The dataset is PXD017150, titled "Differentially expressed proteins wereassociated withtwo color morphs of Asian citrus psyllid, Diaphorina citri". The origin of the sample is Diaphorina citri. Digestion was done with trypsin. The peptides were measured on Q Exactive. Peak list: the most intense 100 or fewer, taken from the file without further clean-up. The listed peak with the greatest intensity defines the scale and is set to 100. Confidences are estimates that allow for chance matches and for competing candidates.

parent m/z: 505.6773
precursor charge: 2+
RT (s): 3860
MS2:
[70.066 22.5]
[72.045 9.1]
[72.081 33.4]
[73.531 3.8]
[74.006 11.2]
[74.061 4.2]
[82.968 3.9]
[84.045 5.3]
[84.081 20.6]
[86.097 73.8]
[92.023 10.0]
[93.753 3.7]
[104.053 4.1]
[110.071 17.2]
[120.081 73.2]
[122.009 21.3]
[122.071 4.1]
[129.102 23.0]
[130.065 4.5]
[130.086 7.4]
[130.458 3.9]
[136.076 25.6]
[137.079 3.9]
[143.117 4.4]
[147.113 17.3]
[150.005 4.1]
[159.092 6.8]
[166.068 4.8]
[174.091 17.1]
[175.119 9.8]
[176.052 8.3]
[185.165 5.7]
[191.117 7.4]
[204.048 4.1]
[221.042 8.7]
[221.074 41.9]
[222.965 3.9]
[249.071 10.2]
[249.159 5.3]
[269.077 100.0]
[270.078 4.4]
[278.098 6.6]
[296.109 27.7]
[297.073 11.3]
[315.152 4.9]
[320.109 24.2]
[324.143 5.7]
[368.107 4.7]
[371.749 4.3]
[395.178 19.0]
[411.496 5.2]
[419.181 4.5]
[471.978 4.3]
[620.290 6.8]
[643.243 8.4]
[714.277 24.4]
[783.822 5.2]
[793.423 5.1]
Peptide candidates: {"C[+45.9877]FAC[+45.9877]VVC[+45.9877]K": 0.99}
Modified residues: methylthio (MMTS) blocking on C1, methylthio (MMTS) blocking on C4 and methylthio (MMTS) blocking on C7 | Bond coverage: 5 of 7 | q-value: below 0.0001 | Residues the ladder does not order: C1-F2, C4-V5
Interpreted peaks: 72.08 imm(V), 84.08 imm(K-NH3), 120.08 imm(F), 122.01 a1, 129.10 y1-H2O, 130.09 y1-NH3, 147.11 y1, 221.04 internal-AC[+45.9877], 249.07 internal-C[+45.9877]V, 269.08 a2, 270.08 a2+i, 278.10 y2-H2O, 296.11 y2, 297.07 b2, 320.11 internal-AC[+45.9877]V, 368.11 b3, 395.18 y3, 643.24 y5, 714.28 y6